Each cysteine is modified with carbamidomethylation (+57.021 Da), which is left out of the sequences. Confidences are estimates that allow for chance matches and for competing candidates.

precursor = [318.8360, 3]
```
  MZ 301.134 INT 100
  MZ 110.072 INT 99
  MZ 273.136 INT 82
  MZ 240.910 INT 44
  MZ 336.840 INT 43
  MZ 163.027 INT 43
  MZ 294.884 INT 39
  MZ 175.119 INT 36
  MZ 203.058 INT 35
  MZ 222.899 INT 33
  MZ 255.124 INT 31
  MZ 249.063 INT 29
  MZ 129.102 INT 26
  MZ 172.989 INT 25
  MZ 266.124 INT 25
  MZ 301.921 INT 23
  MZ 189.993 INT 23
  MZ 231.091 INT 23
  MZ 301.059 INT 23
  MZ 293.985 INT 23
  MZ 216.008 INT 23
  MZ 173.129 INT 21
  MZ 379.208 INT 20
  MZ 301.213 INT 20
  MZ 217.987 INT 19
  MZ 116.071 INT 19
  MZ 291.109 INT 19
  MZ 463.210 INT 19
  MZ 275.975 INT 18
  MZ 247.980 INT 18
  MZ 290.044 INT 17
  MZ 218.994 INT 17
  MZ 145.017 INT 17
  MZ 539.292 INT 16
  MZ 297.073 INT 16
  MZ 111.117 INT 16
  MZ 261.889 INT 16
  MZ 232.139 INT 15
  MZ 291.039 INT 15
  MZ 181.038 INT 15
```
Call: HGALLQCR
Match probability: 90%
Other possibilities: nothing close
PTMs: only the fixed ones
Chemical formula: C39H67N15O11S
Monoisotopic mass: 953.4865 Da
Precursor neutral mass: 953.486 Da
Residues the ladder does not order: H1-A3, Q6-C7
Annotation:
110.072  imm H
175.119  y1
266.124  b3
379.208  b4
463.210  y3

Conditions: The protein sample was treated with trypsin for digestion. Precursors were fragmented using HCD; instrument: Q Exactive HF.